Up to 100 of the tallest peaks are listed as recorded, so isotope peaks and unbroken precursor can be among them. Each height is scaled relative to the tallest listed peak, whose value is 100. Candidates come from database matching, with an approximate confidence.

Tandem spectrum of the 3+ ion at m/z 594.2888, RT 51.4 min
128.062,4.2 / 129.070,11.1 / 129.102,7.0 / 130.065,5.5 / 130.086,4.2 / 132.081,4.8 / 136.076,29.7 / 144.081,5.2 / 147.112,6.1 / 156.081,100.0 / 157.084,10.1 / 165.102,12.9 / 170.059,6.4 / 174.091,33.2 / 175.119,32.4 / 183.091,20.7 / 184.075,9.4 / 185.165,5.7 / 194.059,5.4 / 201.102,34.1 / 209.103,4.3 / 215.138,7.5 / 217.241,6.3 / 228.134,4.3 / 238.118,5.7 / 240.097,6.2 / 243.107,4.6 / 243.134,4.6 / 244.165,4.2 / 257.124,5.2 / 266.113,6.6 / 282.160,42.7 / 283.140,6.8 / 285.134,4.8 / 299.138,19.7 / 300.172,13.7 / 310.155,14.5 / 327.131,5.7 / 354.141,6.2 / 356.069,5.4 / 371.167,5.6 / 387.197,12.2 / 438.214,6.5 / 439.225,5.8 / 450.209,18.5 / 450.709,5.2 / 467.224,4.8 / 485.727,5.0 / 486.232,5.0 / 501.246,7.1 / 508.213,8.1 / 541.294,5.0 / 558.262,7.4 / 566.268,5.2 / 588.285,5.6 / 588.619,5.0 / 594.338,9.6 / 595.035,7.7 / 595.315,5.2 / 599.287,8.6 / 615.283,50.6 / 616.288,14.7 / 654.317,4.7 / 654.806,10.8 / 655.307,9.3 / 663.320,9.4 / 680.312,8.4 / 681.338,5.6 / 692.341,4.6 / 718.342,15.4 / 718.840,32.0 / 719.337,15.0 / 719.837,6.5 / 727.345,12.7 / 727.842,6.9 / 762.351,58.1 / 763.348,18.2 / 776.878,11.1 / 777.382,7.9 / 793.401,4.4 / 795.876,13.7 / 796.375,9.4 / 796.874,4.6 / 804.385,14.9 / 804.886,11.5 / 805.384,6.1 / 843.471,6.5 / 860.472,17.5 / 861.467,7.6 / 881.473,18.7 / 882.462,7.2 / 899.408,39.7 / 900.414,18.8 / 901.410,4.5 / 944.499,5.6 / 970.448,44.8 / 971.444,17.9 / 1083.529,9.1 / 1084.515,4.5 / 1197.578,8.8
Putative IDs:
1. [Acetyl]-WVQQNIAHFGGNPDR, probability 0.85
2. another sequence or form, probability 0.15
Mods: acetylation on the N-terminus
Molecular formula: C79H113N25O23
Calculated monoisotopic mass: 1779.8441 Da
Share of listed intensity explained: 54%
Cleavages seen: 12 of 14
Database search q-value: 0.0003
Explained peaks: 175.119 -> y1 | 201.102 -> a1 | 209.103 -> int(AH) | 228.134 -> int(VQ) | 243.107 -> int(QN) | 257.124 -> int(QQ) | 285.134 -> int(HF) | 299.138 -> y6-H2O++ | 300.172 -> a2 | 310.155 -> b2-H2O | 327.131 -> int(NPD) | 371.167 -> int(QQN) | 387.197 -> y3 | 438.214 -> b3-H2O | 450.209 -> y8++ | 450.709 -> y8++ isotope | 485.727 -> y9++ | 486.232 -> y9++ isotope | 558.262 -> y5 | 566.268 -> b4-H2O | 588.285 -> parent-H2O+++ | 588.619 -> parent-H2O+++ isotope | 599.287 -> y11++ | 615.283 -> y6 | 616.288 -> y6 isotope | 654.317 -> y12-H2O++ | 654.806 -> y12-NH3++ | 655.307 -> y12-NH3++ isotope | 663.320 -> y12++ | 680.312 -> b5-H2O | 718.342 -> y13-H2O++ | 718.840 -> y13-NH3++ | 719.337 -> y13-NH3++ isotope | 719.837 -> y13-NH3++ 2nd isotope | 727.345 -> y13++ | 727.842 -> y13++ isotope | 762.351 -> y7 | 763.348 -> y7 isotope | 776.878 -> y14++ | 777.382 -> y14++ isotope | 793.401 -> b6-H2O | 899.408 -> y8 | 900.414 -> y8 isotope | 901.410 -> y8 2nd isotope | 970.448 -> y9 | 971.444 -> y9 isotope | 1083.529 -> y10 | 1197.578 -> y11

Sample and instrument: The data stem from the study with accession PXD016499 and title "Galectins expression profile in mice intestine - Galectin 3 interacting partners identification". The sample was obtained from Mus musculus. Sample conditions: strain: C57BL/6; material: jejunum enterocytes. Protease: trypsin. Tandem mass spectra were obtained by HCD.